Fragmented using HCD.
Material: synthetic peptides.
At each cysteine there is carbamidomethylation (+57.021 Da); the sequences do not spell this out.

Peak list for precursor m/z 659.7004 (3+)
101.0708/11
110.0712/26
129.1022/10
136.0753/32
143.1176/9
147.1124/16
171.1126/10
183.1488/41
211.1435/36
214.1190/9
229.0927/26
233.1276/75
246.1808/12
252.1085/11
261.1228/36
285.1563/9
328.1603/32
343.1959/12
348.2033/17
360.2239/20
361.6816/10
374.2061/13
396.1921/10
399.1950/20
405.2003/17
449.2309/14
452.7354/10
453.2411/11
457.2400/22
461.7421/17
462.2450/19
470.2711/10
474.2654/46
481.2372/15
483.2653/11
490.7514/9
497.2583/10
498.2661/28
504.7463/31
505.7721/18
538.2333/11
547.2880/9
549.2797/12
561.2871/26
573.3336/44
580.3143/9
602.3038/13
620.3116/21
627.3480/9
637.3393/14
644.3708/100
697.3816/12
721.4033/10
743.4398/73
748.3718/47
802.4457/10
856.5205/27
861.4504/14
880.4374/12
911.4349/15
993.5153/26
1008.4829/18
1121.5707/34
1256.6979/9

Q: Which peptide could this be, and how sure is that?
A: LPYPLHNSAQIVAVNNVK, very high, 99%

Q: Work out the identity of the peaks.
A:
y1 147.1124
y2 246.1808
y3 360.2239
y4 474.2654
y5 573.3336
y6 644.3708
y7 743.4398
y8 856.5205
y12 1256.6979
y13^2 697.3816
y15^2 802.4457
b2 211.1435
b3 374.2061
b6 721.4033
b8^2 461.7421
b9 993.5153
b9^2 497.2583
b10 1121.5707
b10^2 561.2871
y1-H2O 129.1022
y3-NH3 343.1959
y4-NH3 457.2400
y6-NH3 627.3480
b8-H2O^2 452.7354
a2 183.1488
int. VA-CO 143.1176
int. VA 171.1126
int. VN 214.1190
int. NN 229.0927
int. PY-CO 233.1276
int. HN 252.1085
int. PY 261.1228
int. AVN 285.1563
int. VNN 328.1603
int. PLH 348.2033
int. AVNN 399.1950
int. PLHN 462.2450
int. PLHNS 549.2797
int. PLHNSA 620.3116
immonium Q 101.0708
immonium H 110.0712
immonium Y 136.0753
b8-H2O^2+i 453.2411

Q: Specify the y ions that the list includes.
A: y1, y2, y3, y4, y5, y6, y7, y8, y12, y13 and y15.

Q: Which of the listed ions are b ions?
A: b2, b3, b6, b8, b9 and b10.